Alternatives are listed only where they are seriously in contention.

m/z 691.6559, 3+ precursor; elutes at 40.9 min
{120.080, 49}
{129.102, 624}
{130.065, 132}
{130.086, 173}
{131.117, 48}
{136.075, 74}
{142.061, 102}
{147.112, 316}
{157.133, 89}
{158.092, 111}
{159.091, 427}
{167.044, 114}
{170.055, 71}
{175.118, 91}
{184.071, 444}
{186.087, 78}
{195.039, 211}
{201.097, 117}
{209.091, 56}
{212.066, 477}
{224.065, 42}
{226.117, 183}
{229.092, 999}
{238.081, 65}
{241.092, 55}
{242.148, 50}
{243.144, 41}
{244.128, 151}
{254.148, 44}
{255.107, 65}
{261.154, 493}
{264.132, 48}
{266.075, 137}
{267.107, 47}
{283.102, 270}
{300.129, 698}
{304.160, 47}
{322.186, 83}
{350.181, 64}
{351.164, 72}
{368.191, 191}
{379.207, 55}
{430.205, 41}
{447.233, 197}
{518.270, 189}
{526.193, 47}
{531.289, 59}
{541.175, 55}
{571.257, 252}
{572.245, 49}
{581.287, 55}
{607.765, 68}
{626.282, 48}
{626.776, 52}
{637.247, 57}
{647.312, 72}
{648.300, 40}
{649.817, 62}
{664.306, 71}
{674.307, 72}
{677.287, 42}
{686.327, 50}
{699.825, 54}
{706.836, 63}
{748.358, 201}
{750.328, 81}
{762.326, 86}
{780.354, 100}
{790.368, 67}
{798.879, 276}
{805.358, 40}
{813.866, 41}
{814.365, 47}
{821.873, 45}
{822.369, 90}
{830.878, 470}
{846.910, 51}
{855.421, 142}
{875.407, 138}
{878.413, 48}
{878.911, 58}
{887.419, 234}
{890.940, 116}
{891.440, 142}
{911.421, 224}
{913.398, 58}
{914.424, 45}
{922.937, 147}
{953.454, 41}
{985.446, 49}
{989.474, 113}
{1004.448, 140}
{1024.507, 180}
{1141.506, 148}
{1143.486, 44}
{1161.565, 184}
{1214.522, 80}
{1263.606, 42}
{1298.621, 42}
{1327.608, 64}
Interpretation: NNAITM(ox)NHHLYTEAWNK (99%)
Modified residues: oxidation on M6; From protein: Nebulin (Neb, A0A571BF58); Residues: 2708-2724; Protein's organism: Mus musculus; Residues whose order the peaks leave open: none
Explained peaks:
* 229.092 = b2
* 300.129 = b3
* 129.102 = y1-H2O
* 261.154 = y2
* 212.066 = b2-NH3
* 830.878 = y13 2+
* 159.091 = immonium W
* 147.112 = y1
* 798.879 = y13-CH4SO 2+
* 283.102 = b3-NH3
* 887.419 = y14 2+
* 911.421 = y7
* 748.358 = y6
* 447.233 = y3
* 518.270 = y4
* 1161.565 = y9
* 1024.507 = y8
* 130.086 = y1-NH3
* 244.128 = y2-NH3
* 922.937 = y15 2+
* 891.440 = y15-CH4SO 2+ 13C
* 855.421 = y14-CH4SO 2+
* 201.097 = a2
* 890.940 = y15-CH4SO 2+
* 158.092 = internal NA-CO
* 780.354 = y12 2+
* 822.369 = y13-NH3 2+
* 186.087 = internal NA
* 136.075 = immonium Y
* 647.312 = y5
* 706.836 = y11 2+
* 649.817 = y10 2+
* 878.911 = y14-NH3 2+
* 581.287 = y9 2+
* 878.413 = y14-H2O 2+
* 814.365 = b14 2+ 13C
* 914.424 = y15-NH3 2+
* 821.873 = y13-H2O 2+
* 1298.621 = y10
* 243.144 = y2-H2O
* 430.205 = y3-NH3
* 813.866 = b14 2+
* 805.358 = b14-NH3 2+
Apparently also in the isolation window: IQHELEEAEER [z=2] - y1 175.118, b2 242.148, y2 304.160, b3 379.207, y6 762.326, y7 875.407, y8 1004.448, y9 1141.506

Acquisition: Taxonomy: Mus musculus. Sample conditions: strain: C57BL/6J; material: quadriceps muscle; extract: multiplexed kinase inhibitor bead enrichment. The digest was prepared with trypsin. The fragmentation method was HCD, and the measurements were made on Q Exactive HF.